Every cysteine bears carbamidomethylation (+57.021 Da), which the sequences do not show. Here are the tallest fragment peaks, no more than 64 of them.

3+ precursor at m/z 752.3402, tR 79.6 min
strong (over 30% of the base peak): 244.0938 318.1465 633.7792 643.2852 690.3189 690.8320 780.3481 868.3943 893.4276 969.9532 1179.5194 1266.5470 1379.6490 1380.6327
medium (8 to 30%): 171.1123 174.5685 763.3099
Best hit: IGM[+15.9949]SDDQILSGNDIHSW[+31.9898]YR
Confidence: 0.85
PTMs: oxidation on M3 and dioxidation on W17; Molecular formula: C95H143N27O35S; Precursor error: +1.2 ppm; Explained intensity: 81%; Cleavages seen: 9 of 18; From protein: Uncharacterized protein (RvY_01002-1, A0A1D1UES0); Position in protein: 42-60; Observed mass: 2253.999 Da
Fragment annotation:
b2: 171.1123
internal-DQ: 244.0938
b3: 318.1465
y10^2+: 633.7792
y4: 643.2852
y11^2+: 690.3189
y5-NH3: 763.3099
y5: 780.3481
y14^2+: 868.3943
y6: 893.4276
y9: 1179.5194
y10: 1266.5470
y11: 1379.6490

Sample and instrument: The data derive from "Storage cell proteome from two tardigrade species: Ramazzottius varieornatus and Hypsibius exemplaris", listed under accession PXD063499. Species listed for the study: Ramazzottius varieornatus and Hypsibius exemplaris. Conditions of this sample: material: storage cells; treatment: starved 48 h. Digestion was done with trypsin. Fragment spectra were generated by HCD and measured on Orbitrap Exploris 480.